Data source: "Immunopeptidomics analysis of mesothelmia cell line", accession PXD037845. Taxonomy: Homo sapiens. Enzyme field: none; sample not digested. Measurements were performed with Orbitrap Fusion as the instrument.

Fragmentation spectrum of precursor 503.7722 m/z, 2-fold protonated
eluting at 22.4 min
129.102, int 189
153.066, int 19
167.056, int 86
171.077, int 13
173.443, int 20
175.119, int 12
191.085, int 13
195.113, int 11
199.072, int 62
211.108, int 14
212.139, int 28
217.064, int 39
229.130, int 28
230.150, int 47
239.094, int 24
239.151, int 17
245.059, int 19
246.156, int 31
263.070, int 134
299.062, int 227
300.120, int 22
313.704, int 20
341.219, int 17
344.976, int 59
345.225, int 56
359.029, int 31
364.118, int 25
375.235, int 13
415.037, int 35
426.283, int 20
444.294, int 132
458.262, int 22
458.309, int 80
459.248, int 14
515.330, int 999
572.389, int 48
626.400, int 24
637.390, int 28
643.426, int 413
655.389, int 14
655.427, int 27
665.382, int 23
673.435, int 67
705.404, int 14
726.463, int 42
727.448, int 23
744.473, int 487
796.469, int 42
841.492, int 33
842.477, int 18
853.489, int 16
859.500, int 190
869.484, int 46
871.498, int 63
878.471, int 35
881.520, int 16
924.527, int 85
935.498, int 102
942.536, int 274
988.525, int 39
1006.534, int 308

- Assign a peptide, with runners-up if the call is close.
  M[Oxidation]DTKGLVRA (confidence 99%)

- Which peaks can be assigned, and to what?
  y2 +RA 246.16, y3 +V 345.23, y4 +L 458.31, y5 +G 515.33, y6 +K 643.43, y7 +T 744.47, y8 +D 859.50, b2 +M[Oxidation]D 263.07, b3 +T 364.12, b8(2+) 459.25, y2-NH3 229.13, y6-NH3 626.40, y6-NH3(2+) 313.70, y7-H2O 726.46, y7-NH3 727.45, y8-H2O 841.49, y8-NH3 842.48, b2-CH4SO 199.07, b2-H2O 245.06, b3-CH4SO 300.12, b8-CH4SO 853.49, prec 1006.53, internal TK-H2O 212.14, internal TK 230.15, internal GLVR 426.28

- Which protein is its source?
  SEC14-like protein 1 (SEC14L1, Q92503), residues 349 to 357.

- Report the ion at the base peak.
  m/z 515.330 = y5; the last 5 residues (GLVRA), charge 1+.